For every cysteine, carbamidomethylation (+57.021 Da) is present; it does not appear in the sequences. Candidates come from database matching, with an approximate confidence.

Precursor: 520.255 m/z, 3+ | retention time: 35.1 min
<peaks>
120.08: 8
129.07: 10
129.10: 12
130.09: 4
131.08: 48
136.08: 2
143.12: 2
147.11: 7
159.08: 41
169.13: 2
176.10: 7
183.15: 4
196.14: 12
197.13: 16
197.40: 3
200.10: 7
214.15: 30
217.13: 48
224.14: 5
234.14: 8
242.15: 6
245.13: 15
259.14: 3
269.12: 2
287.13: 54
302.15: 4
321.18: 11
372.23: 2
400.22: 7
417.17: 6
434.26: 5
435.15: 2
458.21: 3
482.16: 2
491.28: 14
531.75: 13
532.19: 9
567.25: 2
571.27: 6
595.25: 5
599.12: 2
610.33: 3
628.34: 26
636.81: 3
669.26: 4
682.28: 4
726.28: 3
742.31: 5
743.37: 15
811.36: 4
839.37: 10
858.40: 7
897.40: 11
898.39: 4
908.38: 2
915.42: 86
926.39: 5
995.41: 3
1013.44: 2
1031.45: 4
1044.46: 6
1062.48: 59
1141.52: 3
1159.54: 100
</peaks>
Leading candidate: SAQIPFGDDHGLSSK [very strong, 99%]
PTMs: none; Elemental formula: C67H103N19O24; Explained intensity: 84%; Protein's organism: Sordaria macrospora
Assigned peaks: 120.08 = immonium F | 129.10 = y(1)-H2O | 130.09 = y(1)-NH3 | 131.08 = a(2) | 147.11 = y(1) | 159.08 = b(2) | 200.10 = AQ internal | 214.15 = QI-CO internal | 217.13 = PF-CO internal | 234.14 = y(2) | 242.15 = QI internal | 245.13 = PF internal | 259.14 = a(3) | 269.12 = b(3)-H2O | 287.13 = b(3) | 302.15 = PFG internal | 321.18 = y(3) | 372.23 = a(4) | 400.22 = b(4) | 417.17 = PFGD internal | 434.26 = y(4) | 435.15 = FGDD internal | 458.21 = y(9)^2 | 491.28 = y(5) | 531.75 = y(10)^2 | 571.27 = y(11)-H2O^2 | 610.33 = y(6)-H2O | 628.34 = y(6) | 636.81 = y(12)^2 | 669.26 = PFGDDH internal | 743.37 = y(7) | 858.40 = y(8) | 897.40 = y(9)-H2O | 898.39 = y(9)-NH3 | 915.42 = y(9) | 1062.48 = y(10) | 1141.52 = y(11)-H2O | 1159.54 = y(11)

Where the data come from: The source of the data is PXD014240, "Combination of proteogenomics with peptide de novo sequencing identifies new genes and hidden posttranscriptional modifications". Origin (species): Sordaria macrospora. Digest: trypsin.